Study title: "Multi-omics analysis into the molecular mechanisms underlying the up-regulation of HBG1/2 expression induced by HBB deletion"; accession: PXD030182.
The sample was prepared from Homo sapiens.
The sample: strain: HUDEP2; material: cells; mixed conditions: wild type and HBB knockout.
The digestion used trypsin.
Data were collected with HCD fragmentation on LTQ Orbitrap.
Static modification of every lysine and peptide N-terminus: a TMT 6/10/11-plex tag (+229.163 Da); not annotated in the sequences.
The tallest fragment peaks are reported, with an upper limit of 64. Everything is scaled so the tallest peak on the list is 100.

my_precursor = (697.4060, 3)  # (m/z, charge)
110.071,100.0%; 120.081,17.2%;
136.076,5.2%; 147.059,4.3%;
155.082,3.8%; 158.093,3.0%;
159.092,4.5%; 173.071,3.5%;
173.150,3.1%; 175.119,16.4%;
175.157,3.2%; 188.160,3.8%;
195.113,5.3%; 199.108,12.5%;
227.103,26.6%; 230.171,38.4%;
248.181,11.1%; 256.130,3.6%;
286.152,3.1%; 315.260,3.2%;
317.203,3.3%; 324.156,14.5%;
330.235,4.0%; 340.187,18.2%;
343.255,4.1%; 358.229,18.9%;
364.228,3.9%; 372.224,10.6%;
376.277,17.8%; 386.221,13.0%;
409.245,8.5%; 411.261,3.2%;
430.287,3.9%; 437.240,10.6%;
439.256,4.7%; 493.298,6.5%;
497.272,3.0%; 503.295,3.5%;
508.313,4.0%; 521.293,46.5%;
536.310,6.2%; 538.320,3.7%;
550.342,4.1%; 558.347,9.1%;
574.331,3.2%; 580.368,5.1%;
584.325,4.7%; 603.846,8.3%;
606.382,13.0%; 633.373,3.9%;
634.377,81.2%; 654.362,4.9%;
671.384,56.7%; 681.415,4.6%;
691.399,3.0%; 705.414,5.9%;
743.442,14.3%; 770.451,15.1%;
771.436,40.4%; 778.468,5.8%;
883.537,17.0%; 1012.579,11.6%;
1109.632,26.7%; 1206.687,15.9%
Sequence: QYLHLPPEIVPASLQR (0.99)
Modifications: only the fixed ones; Chemical formula: C94[13C]4H157N24[15N]O25; Monoisotopic mass: 2089.1887 Da; Precursor mass error: +3.6 ppm; Matched intensity: 80%; Cleavages seen: 13 of 15; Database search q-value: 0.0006; Species: Homo sapiens; Residues whose order the peaks leave open: S13-Q15
Annotation: 110.071 is immonium H, 136.076 is immonium Y, 158.093 is y1-NH3+, 175.119 is y1+, 195.113 is int(PP), 199.108 is int(PE-CO), 227.103 is int(PE), 230.171 is cleaved tag, 256.130 is int(PAS), 286.152 is y2-NH3+, 324.156 is int(PPE), 330.235 is a1+, 340.187 is int(PEI), 358.229 is b1+, 386.221 is b4++, 437.240 is int(LPPE), 439.256 is int(PEIV), 493.298 is a2+, 497.272 is int(PASLQ), 503.295 is y4+, 521.293 is b2+, 536.310 is int(PPEIV), 574.331 is y5+, 603.846 is y11++, 606.382 is a3+, 634.377 is b3+, 654.362 is y6-NH3+, 671.384 is y6+, 691.399 is parent-H2O+++, 743.442 is a4+, 770.451 is y7+, 771.436 is b4+, 883.537 is y8+, 1012.579 is y9+, 1109.632 is y10+, 1206.687 is y11+